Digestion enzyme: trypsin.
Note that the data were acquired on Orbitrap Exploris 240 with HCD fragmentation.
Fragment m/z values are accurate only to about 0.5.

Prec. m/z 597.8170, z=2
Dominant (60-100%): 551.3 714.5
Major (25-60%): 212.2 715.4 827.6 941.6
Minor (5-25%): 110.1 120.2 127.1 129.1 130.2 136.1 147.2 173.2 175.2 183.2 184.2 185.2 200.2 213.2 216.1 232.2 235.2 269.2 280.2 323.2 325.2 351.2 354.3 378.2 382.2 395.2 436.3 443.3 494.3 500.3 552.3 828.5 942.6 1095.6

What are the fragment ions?
y1 +R (175.2), y2 +G (232.2), y3 +Y (395.2), y4 +V (494.3), y5 +G (551.3), y6 +Y (714.5), y7 +L (827.6), y8 +N (941.6), y10 +GP (1095.6), y3-NH3 (378.2), b4-NH3 (351.2), a2 (129.1), imm Y (136.1), y5 isotope (552.3), y6 isotope (715.4), y7 isotope (828.5), y8 isotope (942.6)

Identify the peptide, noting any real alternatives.
VGPNLYGVYGR
Match confidence: confident
Next best: none